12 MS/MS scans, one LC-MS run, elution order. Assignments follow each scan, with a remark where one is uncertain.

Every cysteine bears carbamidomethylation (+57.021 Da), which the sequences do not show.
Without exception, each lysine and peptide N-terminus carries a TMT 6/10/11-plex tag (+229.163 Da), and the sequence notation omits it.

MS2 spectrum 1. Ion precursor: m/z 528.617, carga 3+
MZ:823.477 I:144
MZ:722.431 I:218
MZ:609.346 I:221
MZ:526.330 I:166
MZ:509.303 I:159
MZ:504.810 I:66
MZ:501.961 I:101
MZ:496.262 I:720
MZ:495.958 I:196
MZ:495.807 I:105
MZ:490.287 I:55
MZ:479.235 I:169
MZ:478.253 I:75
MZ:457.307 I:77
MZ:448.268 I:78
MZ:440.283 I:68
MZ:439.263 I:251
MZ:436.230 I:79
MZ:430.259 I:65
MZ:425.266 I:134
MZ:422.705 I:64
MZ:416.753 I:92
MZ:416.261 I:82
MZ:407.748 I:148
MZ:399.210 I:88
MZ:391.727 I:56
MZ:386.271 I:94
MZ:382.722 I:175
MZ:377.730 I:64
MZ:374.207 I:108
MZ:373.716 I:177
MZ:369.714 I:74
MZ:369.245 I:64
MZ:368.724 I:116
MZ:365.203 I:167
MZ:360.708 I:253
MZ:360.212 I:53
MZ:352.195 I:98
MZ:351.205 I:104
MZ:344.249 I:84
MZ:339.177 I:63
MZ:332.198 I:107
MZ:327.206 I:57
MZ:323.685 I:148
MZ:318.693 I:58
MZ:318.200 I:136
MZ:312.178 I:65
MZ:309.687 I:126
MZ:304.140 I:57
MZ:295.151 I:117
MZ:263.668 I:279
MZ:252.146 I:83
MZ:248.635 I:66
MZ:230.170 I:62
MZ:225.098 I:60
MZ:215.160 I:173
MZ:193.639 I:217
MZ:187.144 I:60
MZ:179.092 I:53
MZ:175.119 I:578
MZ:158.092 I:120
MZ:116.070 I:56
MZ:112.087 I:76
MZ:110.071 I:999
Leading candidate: RAS[Phospho]HTLLPSHR
Chance of being right: 99%
Chemical formula: C62[13C]4H112N22[15N]O20P; Monoisotopic mass: 1582.8296 Da; Protein: Apoptotic chromatin condensation inducer in the nucleus (ACIN1, Q9UKV3); Neutral mass: 1582.829 Da; Residues the ladder does not order: S3-H4
What each peak is:
y1	175.119
y2	312.178
y3	399.210
y4	496.262
y4(2+)	248.635
y5	609.346
y6	722.431
y7	823.477
b1	386.271
b1(2+)	193.639
b2	457.307
y1-NH3	158.092
y2-NH3	295.151
y4-H2O	478.253
y4-NH3	479.235
b2-NH3	440.283
b3-H3PO4	526.330
b3-H3PO4(2+)	263.668
b3-NH3(2+)	304.140
b4-H3PO4(2+)	332.198
b5-H3PO4(2+)	382.722
b5-H2O(2+)	422.705
b6-H3PO4(2+)	439.263
b7-H3PO4(2+)	495.807
p-H3PO4(3+)	495.958
internal-SH	225.098
internal-HTL	352.195
imm(H)	110.071
imm(R-NH3)	112.087
whole tag	230.170

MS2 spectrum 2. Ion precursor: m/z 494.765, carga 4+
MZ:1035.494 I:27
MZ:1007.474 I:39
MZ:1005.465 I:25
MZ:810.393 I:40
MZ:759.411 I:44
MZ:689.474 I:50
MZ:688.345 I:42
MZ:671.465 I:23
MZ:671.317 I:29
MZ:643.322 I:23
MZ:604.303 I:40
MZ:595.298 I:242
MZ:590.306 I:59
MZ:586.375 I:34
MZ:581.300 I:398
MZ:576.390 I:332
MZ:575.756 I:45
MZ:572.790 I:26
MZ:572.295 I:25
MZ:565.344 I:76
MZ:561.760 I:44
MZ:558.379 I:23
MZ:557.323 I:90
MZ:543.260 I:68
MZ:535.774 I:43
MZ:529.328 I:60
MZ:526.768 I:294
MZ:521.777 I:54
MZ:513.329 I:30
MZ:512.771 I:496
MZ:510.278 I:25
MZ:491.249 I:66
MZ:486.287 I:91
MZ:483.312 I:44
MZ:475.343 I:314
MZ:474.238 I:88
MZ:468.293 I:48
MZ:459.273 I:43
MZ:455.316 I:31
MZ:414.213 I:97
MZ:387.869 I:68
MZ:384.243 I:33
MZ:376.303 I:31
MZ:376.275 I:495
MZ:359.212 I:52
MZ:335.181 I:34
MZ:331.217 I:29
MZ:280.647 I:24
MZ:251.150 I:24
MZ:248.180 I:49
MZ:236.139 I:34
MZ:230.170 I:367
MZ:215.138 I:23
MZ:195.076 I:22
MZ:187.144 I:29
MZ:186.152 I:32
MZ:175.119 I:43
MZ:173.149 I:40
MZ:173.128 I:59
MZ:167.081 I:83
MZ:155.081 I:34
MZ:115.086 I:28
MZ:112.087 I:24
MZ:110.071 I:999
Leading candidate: EDS[Phospho]QRPGAHLTVK
Chance of being right: 99%
Chemical formula: C76[13C]8H141N22[15N]2O28P; Monoisotopic mass: 1975.0294 Da; Neutral mass: 1975.031 Da; Residues the ladder does not order: S3-A8
What each peak is:
y1	376.275
y2	475.343
y3	576.390
y4	689.474
b1	359.212
b2	474.238
b8(2+)	575.756
y3-H2O	558.379
y4-H2O	671.465
b3-H3PO4	543.260
b4-H3PO4	671.317
b5-H3PO4(2+)	414.213
b7-H3PO4(2+)	491.249
b8-H3PO4(2+)	526.768
b9-H3PO4(2+)	595.298
a1	331.217
internal-PG	155.081
internal-LT-CO	187.144
internal-LT	215.138
internal-HL	251.150
imm(H)	110.071
imm(R-NH3)	112.087
whole tag	230.170

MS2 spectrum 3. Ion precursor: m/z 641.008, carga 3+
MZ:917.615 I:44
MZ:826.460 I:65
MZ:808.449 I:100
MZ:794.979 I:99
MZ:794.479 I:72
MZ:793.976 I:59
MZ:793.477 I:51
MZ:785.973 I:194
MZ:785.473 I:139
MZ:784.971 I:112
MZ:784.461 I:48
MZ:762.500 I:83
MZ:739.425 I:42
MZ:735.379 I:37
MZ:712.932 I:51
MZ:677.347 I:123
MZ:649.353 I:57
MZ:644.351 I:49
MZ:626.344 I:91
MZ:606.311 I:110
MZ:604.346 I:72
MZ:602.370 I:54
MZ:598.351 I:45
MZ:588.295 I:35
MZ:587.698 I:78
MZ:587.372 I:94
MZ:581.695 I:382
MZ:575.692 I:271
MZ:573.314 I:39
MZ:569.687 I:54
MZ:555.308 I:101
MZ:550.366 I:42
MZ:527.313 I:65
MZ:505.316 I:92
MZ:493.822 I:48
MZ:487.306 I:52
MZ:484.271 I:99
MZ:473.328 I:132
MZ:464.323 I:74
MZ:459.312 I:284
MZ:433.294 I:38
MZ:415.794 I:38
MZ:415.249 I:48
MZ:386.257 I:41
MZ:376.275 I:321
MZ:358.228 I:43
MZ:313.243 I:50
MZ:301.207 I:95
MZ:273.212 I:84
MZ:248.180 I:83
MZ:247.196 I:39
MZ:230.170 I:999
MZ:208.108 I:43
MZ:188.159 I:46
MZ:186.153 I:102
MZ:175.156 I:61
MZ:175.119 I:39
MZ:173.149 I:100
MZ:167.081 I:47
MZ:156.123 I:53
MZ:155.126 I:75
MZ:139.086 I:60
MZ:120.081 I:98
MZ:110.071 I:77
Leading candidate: AGGS[Phospho]AALS[Phospho]PSKK
Chance of being right: 99%
Chemical formula: C69[13C]12H142N17[15N]3O28P2; Monoisotopic mass: 1920.0091 Da; Protein: Histone H1.10 (H1-10, Q92522); Neutral mass: 1920.002 Da; Residues the ladder does not order: S4-S8, P9-K11
What each peak is:
y1	376.275
y4	917.615
y4(2+)	459.312
b1	301.207
b2	358.228
b3	415.249
y5-H3PO4(2+)	493.822
y6-H3PO4(2+)	550.366
b4-H3PO4	484.271
b5-H3PO4	555.308
b6-H3PO4	626.344
b7-H3PO4	739.425
a1	273.212
whole tag	230.170

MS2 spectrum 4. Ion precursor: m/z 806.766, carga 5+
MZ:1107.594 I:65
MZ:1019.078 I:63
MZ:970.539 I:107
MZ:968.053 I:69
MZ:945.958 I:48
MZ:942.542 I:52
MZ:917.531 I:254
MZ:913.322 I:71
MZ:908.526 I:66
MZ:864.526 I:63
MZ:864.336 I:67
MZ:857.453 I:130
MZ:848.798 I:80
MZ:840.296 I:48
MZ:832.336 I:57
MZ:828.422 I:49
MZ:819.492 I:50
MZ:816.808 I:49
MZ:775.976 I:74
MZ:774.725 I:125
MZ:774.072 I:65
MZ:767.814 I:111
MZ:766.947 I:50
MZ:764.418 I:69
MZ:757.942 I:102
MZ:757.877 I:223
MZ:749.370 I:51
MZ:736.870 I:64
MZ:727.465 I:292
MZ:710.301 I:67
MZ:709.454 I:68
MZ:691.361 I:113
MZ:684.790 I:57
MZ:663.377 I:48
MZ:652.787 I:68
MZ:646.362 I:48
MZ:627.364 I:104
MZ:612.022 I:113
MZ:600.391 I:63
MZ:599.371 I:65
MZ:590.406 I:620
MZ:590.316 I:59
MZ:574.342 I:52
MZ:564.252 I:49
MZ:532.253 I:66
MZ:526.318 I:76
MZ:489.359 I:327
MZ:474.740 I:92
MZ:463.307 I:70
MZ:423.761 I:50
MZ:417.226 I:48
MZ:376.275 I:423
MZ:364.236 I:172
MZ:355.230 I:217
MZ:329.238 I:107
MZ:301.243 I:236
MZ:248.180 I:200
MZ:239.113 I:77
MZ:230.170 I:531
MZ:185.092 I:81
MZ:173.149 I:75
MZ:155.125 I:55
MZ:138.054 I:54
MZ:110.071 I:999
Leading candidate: VM[Oxidation]NTHS[Phospho]DDS[Phospho]GDDDEATTPADKSELHHTLK
Chance of being right: 95%
Chemical formula: C152[13C]12H262N41[15N]3O67P2S; Monoisotopic mass: 4028.7957 Da; Protein: Oxysterol-binding protein 2 (OSBP2, Q969R2); Neutral mass: 4028.794 Da; Residues the ladder does not order: M2-N3, S6-T16, P18-D20, K21-L24
What each peak is:
y1	376.275
y2	489.359
y3	590.406
y4	727.465
y4(2+)	364.236
y5	864.526
y9(2+)	775.976
y12(2+)	917.531
y12(3+)	612.022
y13(2+)	968.053
b1	329.238
b3	590.316
b4	691.361
b5	828.422
y4-H2O	709.454
y4-H2O(2+)	355.230
y5-H2O(2+)	423.761
y12-H2O(2+)	908.526
b3-CH4SO	526.318
b4-CH4SO	627.364
b5-CH4SO	764.418
b8-H3PO4(2+)	564.252
b13-H3PO4(2+)	848.798
b14-H3PO4(2+)	913.322
a1	301.243
internal-TH	239.113
internal-KSE	574.342
internal-PADKSE	857.453
imm(H)	110.071
whole tag	230.170

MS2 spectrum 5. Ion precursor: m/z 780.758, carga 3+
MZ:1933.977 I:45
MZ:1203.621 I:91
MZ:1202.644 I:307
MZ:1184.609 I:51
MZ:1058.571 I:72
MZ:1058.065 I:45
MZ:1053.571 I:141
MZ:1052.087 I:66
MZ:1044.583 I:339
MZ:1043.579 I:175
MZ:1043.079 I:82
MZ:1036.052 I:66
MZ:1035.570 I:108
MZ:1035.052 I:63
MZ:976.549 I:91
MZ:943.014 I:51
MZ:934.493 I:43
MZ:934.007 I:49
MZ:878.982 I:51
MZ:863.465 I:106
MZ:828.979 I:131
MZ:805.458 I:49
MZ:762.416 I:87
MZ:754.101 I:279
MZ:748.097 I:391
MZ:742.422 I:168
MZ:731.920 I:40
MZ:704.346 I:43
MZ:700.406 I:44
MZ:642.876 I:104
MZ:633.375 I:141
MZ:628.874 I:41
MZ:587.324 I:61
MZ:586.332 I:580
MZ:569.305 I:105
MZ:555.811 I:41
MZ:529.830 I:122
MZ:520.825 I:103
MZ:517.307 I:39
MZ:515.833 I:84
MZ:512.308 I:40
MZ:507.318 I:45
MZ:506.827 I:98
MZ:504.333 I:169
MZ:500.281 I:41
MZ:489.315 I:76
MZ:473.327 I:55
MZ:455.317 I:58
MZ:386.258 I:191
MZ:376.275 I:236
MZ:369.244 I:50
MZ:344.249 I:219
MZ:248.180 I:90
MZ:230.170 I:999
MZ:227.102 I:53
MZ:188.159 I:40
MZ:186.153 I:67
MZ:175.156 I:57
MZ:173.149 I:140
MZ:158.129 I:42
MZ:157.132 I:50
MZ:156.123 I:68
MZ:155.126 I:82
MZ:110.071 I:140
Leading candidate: RMS[Phospho]PKPELTEEQK
Chance of being right: 99%
Chemical formula: C90[13C]12H174N22[15N]3O32PS; Monoisotopic mass: 2339.2529 Da; Protein: Centrin-2 (CETN2, P41208); Neutral mass: 2339.252 Da; Residues the ladder does not order: R1-M2, P4-K5, P6-E7
What each peak is:
y1	376.275
y2	504.333
y3	633.375
y4	762.416
y5	863.465
y6	976.549
y8	1202.644
y10(2+)	828.979
b2	517.307
b2-NH3	500.281
b3-H3PO4	586.332
b5-H3PO4(2+)	520.825
b10-H3PO4(2+)	805.458
b12-H3PO4(2+)	934.007
a2	489.315
p-H3PO4(3+)	748.097
whole tag	230.170

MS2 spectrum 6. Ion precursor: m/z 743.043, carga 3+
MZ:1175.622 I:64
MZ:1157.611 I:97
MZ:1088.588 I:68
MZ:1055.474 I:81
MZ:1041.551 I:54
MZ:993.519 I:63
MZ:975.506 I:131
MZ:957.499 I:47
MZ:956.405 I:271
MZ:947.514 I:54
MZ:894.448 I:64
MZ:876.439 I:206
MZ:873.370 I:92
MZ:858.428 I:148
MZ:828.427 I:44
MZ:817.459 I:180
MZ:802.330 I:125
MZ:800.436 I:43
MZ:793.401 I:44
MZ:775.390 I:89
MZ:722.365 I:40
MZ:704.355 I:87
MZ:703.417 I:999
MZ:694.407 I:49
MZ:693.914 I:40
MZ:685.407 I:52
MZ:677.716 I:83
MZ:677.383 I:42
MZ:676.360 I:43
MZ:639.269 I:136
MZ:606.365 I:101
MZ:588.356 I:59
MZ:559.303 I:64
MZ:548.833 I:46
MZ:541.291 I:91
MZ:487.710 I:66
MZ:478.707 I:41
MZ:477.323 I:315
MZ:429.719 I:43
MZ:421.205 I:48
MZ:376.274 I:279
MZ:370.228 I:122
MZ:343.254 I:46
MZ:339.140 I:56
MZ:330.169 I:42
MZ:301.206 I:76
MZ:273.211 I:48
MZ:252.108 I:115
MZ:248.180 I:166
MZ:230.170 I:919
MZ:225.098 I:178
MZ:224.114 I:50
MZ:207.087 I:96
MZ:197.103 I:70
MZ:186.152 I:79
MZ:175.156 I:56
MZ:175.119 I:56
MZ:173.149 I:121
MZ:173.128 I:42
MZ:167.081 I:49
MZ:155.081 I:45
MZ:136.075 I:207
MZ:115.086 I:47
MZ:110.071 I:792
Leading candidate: AS[Phospho]GNYATVISHNPETK
Chance of being right: 99%
Chemical formula: C88[13C]8H154N23[15N]2O33P; Monoisotopic mass: 2226.1088 Da; Protein: Large ribosomal subunit protein uL2 (RPL8, P62917); Neutral mass: 2226.107 Da; Residues the ladder does not order: S2-N4, T7-I9, S10-H11
What each peak is:
y1	376.274
y2	477.323
y3	606.365
y4	703.417
y5	817.459
y7	1041.551
b1	301.206
b4	639.269
b5	802.330
b6	873.370
y3-H2O	588.356
y4-H2O	685.407
y5-NH3	800.436
b2-H3PO4	370.228
b4-H3PO4	541.291
b5-H3PO4	704.355
b6-H3PO4	775.390
b7-H3PO4	876.439
b7-H2O	956.405
b8-H3PO4	975.506
b8-H2O	1055.474
b9-H3PO4	1088.588
b10-H3PO4	1175.622
a1	273.211
internal-SH-CO	197.103
internal-SH-H2O	207.087
internal-HN-CO	224.114
internal-SH	225.098
internal-HN	252.108
internal-SHN	339.140
imm(H)	110.071
imm(Y)	136.075
whole tag	230.170

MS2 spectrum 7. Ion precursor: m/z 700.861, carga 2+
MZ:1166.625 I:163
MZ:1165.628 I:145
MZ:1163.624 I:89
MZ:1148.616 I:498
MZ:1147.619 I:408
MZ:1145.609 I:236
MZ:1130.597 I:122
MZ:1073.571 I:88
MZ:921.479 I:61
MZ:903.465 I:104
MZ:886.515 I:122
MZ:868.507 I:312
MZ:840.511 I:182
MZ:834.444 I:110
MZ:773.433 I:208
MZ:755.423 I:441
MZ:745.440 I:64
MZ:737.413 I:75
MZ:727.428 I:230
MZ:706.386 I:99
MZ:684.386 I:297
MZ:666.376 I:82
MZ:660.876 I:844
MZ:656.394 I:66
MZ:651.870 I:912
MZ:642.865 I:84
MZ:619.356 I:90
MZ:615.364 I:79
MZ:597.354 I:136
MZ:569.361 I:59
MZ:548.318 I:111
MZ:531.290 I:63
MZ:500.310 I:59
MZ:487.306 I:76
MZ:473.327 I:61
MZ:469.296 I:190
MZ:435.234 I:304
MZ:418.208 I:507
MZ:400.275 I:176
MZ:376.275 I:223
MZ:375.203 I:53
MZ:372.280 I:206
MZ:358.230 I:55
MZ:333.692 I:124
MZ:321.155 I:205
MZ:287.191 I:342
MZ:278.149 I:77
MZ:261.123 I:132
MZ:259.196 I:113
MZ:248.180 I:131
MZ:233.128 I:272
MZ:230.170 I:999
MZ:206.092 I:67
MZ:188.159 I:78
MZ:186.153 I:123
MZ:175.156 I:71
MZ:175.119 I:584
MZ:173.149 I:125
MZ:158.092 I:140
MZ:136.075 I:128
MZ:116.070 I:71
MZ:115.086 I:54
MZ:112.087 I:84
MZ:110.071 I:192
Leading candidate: GLS[Phospho]QSALPYR
Chance of being right: 60%
Alternative assignments: GLSQS[Phospho]ALPYR (35%)
The doubt is over which residue is modified.
Protein: Small ribosomal subunit protein uS15 (RPS13, P62277); Neutral mass: 1399.707 Da
What each peak is (best match):
y1	175.119
y3	435.234
y4	548.318
y5	619.356
y6	706.386
y7	834.444
b1	287.191
b2	400.275
y1-NH3	158.092
y2-NH3	321.155
y3-NH3	418.208
y4-NH3	531.290
y8-H3PO4	903.465
b3-H3PO4	469.296
b4-H3PO4	597.354
b5-H3PO4	684.386
b6-H3PO4	755.423
b7-H3PO4	868.507
a1	259.196
a2	372.280
p-H3PO4(2+)	651.870
internal-PY-CO	233.128
internal-PY	261.123
imm(R-NH3)	112.087
imm(Y)	136.075
whole tag	230.170

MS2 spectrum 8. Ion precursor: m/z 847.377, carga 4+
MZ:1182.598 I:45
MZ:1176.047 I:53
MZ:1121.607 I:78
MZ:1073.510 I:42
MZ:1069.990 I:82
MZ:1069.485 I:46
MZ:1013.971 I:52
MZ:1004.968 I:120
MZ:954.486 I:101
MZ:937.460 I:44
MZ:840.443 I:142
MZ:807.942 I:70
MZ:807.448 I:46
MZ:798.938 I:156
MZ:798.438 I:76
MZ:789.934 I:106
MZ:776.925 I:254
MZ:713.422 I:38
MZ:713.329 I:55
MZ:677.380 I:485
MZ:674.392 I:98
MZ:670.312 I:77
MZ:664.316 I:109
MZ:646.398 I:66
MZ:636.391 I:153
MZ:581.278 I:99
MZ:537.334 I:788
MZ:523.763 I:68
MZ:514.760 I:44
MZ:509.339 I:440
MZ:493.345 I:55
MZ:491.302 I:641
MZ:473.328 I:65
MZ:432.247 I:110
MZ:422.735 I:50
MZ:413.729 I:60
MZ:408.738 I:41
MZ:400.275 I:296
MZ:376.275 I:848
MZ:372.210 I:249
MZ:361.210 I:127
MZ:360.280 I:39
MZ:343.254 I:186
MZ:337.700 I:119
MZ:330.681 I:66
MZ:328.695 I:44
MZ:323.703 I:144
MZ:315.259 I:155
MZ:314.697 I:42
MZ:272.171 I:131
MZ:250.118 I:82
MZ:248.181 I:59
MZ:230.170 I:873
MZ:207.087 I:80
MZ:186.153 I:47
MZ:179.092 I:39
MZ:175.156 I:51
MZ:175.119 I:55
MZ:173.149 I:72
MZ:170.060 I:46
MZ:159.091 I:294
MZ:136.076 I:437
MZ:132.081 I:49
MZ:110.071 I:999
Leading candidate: IGHHS[Phospho]TSDDSSAYRS[Phospho]VDEVNYWDK
Chance of being right: 40%
Alternative assignments: IGHHS[Phospho]TSDDSSAY[Phospho]RSVDEVNYWDK (30%); IGHHS[Phospho]TSDDSS[Phospho]AYRSVDEVNYWDK (15%); IGHHS[Phospho]TSDDS[Phospho]SAYRSVDEVNYWDK (10%)
The doubt is over which residue is modified.
Protein: 2-oxoisovalerate dehydrogenase subunit alpha, mitochondrial (BCKDHA, P12694); Neutral mass: 3385.479 Da
What each peak is (best match):
y1	376.275
y2	491.302
y3	677.380
y4	840.443
y5	954.486
y7	1182.598
b1	343.254
b2	400.275
b3	537.334
b4	674.392
b4(2+)	337.700
y3-NH3(2+)	330.681
y5-NH3	937.460
b4-H2O(2+)	328.695
b5-H3PO4(2+)	372.210
b6-H3PO4(2+)	422.735
b8-H3PO4(2+)	523.763
b9-H3PO4(2+)	581.278
a1	315.259
a3	509.339
a4	646.398
imm(H)	110.071
imm(Y)	136.076
imm(W)	159.091
whole tag	230.170

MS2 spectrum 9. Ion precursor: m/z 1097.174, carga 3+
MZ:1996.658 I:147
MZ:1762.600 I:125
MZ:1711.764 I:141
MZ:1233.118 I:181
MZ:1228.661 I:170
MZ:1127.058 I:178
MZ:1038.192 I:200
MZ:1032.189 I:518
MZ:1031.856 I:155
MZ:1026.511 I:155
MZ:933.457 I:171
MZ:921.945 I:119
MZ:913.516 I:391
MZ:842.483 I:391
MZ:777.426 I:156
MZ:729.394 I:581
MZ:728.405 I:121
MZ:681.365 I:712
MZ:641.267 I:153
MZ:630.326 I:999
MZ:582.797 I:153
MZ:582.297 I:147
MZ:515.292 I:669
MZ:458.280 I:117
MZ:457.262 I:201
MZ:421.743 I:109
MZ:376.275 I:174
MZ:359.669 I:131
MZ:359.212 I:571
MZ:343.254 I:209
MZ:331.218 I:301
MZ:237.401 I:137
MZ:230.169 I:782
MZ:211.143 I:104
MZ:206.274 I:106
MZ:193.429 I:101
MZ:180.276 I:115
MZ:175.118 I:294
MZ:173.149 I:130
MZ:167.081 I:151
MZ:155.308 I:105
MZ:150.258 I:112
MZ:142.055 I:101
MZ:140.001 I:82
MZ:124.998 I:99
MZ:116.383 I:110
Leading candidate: EVGDVIALSDITSSGAADRS[Phospho]QEPS[Phospho]PVGSR
Chance of being right: 25%
Alternative assignments: EVGDVIALSDITS[Phospho]SGAADRSQEPS[Phospho]PVGSR (20%); EVGDVIALSDITSS[Phospho]GAADRSQEPS[Phospho]PVGSR (20%); EVGDVIALSDIT[Phospho]SSGAADRSQEPS[Phospho]PVGSR (15%)
The doubt is over which residue is modified.
Protein: Protein Aster-A (GRAMD1A, Q96CP6); Neutral mass: 3288.500 Da
What each peak is (best match):
y1	175.118
y5	515.292
b1	359.212
b2	458.280
b4	630.326
b5	729.394
b6	842.483
b7	913.516
b10	1228.661
y7-H3PO4	681.365
a1	331.218
whole tag	230.169

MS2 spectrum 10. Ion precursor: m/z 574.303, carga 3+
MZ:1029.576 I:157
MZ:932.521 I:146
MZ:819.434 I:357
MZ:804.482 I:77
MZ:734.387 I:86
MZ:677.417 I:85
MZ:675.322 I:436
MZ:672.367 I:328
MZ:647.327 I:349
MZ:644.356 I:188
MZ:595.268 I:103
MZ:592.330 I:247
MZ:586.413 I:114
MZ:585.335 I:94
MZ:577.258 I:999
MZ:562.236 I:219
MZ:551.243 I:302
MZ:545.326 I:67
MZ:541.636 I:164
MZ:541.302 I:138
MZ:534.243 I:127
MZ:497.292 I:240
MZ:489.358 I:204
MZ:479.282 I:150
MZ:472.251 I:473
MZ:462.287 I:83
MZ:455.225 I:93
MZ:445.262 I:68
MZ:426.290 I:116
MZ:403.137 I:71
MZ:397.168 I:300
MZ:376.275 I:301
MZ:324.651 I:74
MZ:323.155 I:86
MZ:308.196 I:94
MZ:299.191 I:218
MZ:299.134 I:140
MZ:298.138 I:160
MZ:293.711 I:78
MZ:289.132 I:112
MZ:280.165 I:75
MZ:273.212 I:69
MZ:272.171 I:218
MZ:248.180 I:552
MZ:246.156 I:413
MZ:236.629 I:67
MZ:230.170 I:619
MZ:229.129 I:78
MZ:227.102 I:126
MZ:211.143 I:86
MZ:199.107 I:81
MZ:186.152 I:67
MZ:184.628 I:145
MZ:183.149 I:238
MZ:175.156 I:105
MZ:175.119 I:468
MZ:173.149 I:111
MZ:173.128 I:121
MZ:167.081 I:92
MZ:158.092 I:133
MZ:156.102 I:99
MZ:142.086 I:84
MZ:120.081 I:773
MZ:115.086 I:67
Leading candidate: S[Phospho]PTPPLFSLPEAR
Chance of being right: 99%
Chemical formula: C73[13C]4H123N17[15N]O24P; Monoisotopic mass: 1719.8800 Da; Protein: THO complex subunit 1 (THOC1, Q96FV9); Neutral mass: 1719.887 Da; Residues the ladder does not order: P2-T3, P10-E11
What each peak is:
y1	175.119
y2	246.156
y4	472.251
y4(2+)	236.629
y5	585.335
y6	672.367
y7	819.434
y8	932.521
y9	1029.576
b1	397.168
b3	595.268
y1-NH3	158.092
y2-NH3	229.129
y4-NH3	455.225
b3-H3PO4	497.292
b3-H2O	577.258
b6-H3PO4	804.482
p-H3PO4(3+)	541.636
internal-PL-CO	183.149
internal-PT	199.107
internal-PL	211.143
internal-PE	227.102
internal-PEA	298.138
internal-PPL	308.196
imm(F)	120.081
whole tag	230.170

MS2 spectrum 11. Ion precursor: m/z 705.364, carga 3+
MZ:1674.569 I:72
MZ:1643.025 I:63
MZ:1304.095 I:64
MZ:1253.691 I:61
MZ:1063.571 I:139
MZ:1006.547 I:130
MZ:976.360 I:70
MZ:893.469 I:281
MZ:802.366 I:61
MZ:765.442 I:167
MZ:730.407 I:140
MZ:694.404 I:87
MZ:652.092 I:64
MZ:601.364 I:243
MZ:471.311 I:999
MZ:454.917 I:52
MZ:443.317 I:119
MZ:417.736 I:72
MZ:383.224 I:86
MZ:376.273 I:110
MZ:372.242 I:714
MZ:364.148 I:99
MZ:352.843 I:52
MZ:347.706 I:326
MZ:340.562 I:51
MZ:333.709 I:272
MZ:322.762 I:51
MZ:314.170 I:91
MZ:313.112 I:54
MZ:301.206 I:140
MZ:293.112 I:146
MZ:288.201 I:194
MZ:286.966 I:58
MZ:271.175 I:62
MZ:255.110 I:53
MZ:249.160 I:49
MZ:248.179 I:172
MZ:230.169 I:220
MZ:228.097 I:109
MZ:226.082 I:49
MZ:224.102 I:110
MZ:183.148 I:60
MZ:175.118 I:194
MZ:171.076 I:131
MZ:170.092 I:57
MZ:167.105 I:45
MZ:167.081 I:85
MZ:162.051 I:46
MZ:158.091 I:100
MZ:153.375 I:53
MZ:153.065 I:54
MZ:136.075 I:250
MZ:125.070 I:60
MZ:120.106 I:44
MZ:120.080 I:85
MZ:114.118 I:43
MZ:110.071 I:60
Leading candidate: AAVPS[Phospho]GASTGIYEALELR
Chance of being right: 99%
Chemical formula: C87[13C]4H150N22[15N]O32P; Monoisotopic mass: 2113.0659 Da; Neutral mass: 2113.070 Da; Residues the ladder does not order: P4-T9, A14-E16
What each peak is:
y1	175.118
y2	288.201
y5	601.364
y6	730.407
y7	893.469
y8	1006.547
y9	1063.571
b1	301.206
b2	372.242
b3	471.311
y1-NH3	158.091
y2-NH3	271.175
b6-H3PO4	694.404
b7-H3PO4	765.442
a3	443.317
internal-YE	293.112
internal-EAL	314.170
internal-YEA	364.148
imm(Y)	136.075
whole tag	230.169

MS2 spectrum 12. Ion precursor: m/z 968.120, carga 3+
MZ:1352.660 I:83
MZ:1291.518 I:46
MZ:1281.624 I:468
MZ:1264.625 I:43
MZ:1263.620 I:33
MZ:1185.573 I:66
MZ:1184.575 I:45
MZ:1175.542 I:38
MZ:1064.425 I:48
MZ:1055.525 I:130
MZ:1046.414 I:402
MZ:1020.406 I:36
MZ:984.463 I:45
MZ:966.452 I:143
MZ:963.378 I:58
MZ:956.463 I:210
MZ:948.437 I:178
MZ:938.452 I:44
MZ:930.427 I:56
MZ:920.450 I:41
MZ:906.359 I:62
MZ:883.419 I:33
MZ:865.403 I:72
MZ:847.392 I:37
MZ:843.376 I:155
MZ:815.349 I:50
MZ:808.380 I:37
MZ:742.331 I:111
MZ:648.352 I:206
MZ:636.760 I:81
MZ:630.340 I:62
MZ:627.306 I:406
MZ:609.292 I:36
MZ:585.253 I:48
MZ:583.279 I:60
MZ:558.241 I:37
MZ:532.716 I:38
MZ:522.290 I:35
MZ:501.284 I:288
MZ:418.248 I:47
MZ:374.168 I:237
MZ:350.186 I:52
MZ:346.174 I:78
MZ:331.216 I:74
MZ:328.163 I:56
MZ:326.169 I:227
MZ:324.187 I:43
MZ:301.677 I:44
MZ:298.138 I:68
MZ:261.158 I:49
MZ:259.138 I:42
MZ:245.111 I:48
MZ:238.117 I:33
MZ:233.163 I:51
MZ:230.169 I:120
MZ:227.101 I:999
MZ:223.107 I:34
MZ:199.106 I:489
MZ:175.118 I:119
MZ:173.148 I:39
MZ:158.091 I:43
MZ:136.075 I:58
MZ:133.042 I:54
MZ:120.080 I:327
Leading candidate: TST[Phospho]FCGTPEFLAPEVLTDTSYTR
Chance of being right: 95%
Alternative assignments: TS[Phospho]TFCGTPEFLAPEVLTDTSYTR (5%)
The doubt is over which residue is modified.
Chemical formula: C122[13C]4H194N28[15N]O45PS; Monoisotopic mass: 2901.3346 Da; Protein: Serine/threonine-protein kinase N1 (PKN1, Q16512); Neutral mass: 2901.338 Da; Residues the ladder does not order: T3-C5, P8-L11, T19-T22
What each peak is (best match):
y1	175.118
y5	627.306
y6	742.331
y7	843.376
y8	956.463
y9	1055.525
y10	1184.575
y11	1281.624
y12	1352.660
b1	331.216
b2	418.248
b5	906.359
b6	963.378
b7	1064.425
y1-NH3	158.091
y2-NH3	259.138
y5-H2O	609.292
y8-H2O	938.452
y11-H2O	1263.620
b3-H3PO4	501.284
b4-H3PO4	648.352
b5-H3PO4	808.380
b6-H3PO4	865.403
b7-H3PO4	966.452
b7-H2O	1046.414
internal-TP	199.106
internal-PE	227.101
internal-FL-CO	233.163
internal-FL	261.158
internal-APE	298.138
internal-PEV	326.169
internal-PEF	374.168
imm(F)	120.080
imm(C(cam))	133.042
imm(Y)	136.075
whole tag	230.169
y10 M+1	1185.573
y11-H2O M+1	1264.625

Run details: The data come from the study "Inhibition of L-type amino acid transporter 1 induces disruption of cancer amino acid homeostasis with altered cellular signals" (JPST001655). Source organism: Homo sapiens. Conditions of this sample: material: biliary tract cancer cells; strain: KKU-100; time: 15 min; extract: Fe(III)-IMAC phosphopeptide enrichment. The protease here was trypsin. Spectrometer: Q Exactive.